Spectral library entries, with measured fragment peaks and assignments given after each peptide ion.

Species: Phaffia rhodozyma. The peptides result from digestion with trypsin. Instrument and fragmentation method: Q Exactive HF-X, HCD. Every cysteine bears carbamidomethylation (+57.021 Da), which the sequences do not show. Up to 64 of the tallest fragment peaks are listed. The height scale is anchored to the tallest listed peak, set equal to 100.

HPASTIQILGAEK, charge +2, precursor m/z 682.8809
110.07 46 imm(H)
120.08 10
129.10 13 y1-H2O
130.09 8 y1-NH3
141.10 10 internal-PA-CO
147.11 16 y1
169.10 13 internal-PA
175.12 15
186.09 6
187.14 52 internal-TI-CO
191.12 6
201.12 6
215.14 12 internal-TI
216.70 8
217.08 8
219.11 6
226.12 6
235.12 67 b2
237.09 22
240.13 6
258.15 10 y2-H2O
265.08 21
267.10 15
276.16 10 y2
286.10 7
288.15 24 b3-H2O
295.09 12
304.16 8 b6^2
330.17 9 y3-NH3
347.19 6 y3
360.23 10
404.21 23 y4
414.23 20
508.76 19
517.25 5
517.30 14 y5
553.32 7
573.31 13
594.30 18
608.83 6
614.35 20 y12^2
618.32 15
625.34 7
630.38 9 y6
673.87 100 parent-H2O^2
717.37 8 b7-H2O
731.41 8
735.38 8 b7
758.44 7 y7
764.40 12
830.45 8 b8-H2O
846.45 10
848.46 7 b8
878.44 7
903.46 6
943.53 7 b9-H2O
972.57 6 y9
979.49 10
1016.50 50
1050.48 5
1059.60 24 y10
1130.64 26 y11
1151.54 37
1227.69 21 y12
Estimated confidence: high

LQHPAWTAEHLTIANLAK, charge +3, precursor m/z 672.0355
110.07 100 imm(H)
120.08 39
129.10 37 y1-H2O
130.09 18 y1-NH3
131.12 21
136.08 38
147.11 43 y1
155.12 21
159.08 33
159.09 17 imm(W)
169.10 21
186.12 71
187.14 59
191.08 12
203.12 36
214.12 35
215.14 30
218.15 23 y2
221.13 15
227.14 12
231.12 21
233.16 16
235.12 22
242.15 16 b2
244.17 14
249.12 14
251.10 15
272.16 83
307.14 27
361.20 21 b3-H2O
379.21 70 b3
391.23 12
418.18 16
435.20 19
490.26 17
490.76 18
550.23 35
570.29 20
577.33 15
585.98 13
591.65 20 y16^3
628.24 24
713.41 18
730.45 34 y7
734.40 14 y13^2
736.31 34
769.92 12 y14^2
786.48 22
794.93 30
818.45 49 y15^2
823.34 63
842.45 25
843.53 22 y8
845.45 17
878.47 18 y16-NH3^2
886.48 17
902.00 14
924.39 78
927.43 22
1000.60 18
1071.46 75
1113.53 25
1129.65 25
1607.60 15
Estimated confidence: high

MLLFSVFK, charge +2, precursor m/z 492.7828
120.08 5 imm(F)
124.11 1
129.10 6 y1-H2O
130.09 3 y1-NH3
133.09 1
140.14 7
143.12 1
147.11 7 y1
159.11 1 internal-SV-CO
169.13 2
172.12 29
184.07 5
187.11 1 internal-SV
199.18 4 internal-LL-CO
217.14 100 a2
227.18 3 internal-LL
233.16 5 internal-LF-CO
235.11 2 internal-FS
245.13 26 b2
261.16 6 internal-LF
276.17 4 y2-H2O
294.18 27 y2
316.17 6 internal-FSV-H2O
330.18 9 internal-LFS-H2O
334.18 4 internal-FSV
348.19 8 internal-LFS
358.22 3 b3
393.25 7 y3
395.27 2
401.25 3
419.26 3
429.25 9
443.26 2
447.26 3 internal-LFSV
453.25 2
461.28 1 internal-LLFS
480.28 15 y4
481.24 2 internal-FSVF
542.33 2
566.33 2
576.32 1
609.34 1 y5-H2O
627.35 25 y5
722.43 1 y6-H2O
740.43 46 y6
853.52 14 y7
Estimated confidence: high

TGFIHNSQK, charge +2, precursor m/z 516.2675
110.07 46 imm(H)
115.05 5
120.08 100 imm(F)
129.10 54 y1-H2O
130.09 21 y1-NH3
131.08 13 a2
141.10 5
147.11 31 y1
155.09 12
157.13 8
158.09 5
159.08 33 b2
175.12 50
203.10 8
216.94 10
233.16 14
240.13 6
251.15 8 internal-IH
252.11 12 internal-HN
253.09 6
257.16 5 y2-H2O
261.12 11
273.12 11
275.17 6 y2
281.07 7
298.10 41
303.21 7
306.14 52 b3
307.16 15 y5^2
317.11 5
339.14 6 internal-HNS
356.70 11
362.20 14 y3
363.70 17 y6^2
365.19 6 internal-IHN
379.11 27
388.22 11
437.23 16 y7^2
459.22 6 y4-NH3
465.74 24 y8^2
467.20 8 internal-HNSQ
476.25 32 y4
493.76 5
498.16 7
499.29 11
502.26 6
506.77 6
507.26 10 parent-H2O^2
519.29 6
528.29 6 a5
556.29 7 b5
580.28 5
595.30 6 y5-H2O
596.28 10 y5-NH3
613.30 88 y5
670.33 5 b6
726.39 38 y6
757.36 8 b7
774.39 5
816.39 5
873.46 11 y7
885.42 6 b8
915.45 5
930.48 8 y8
Estimated confidence: high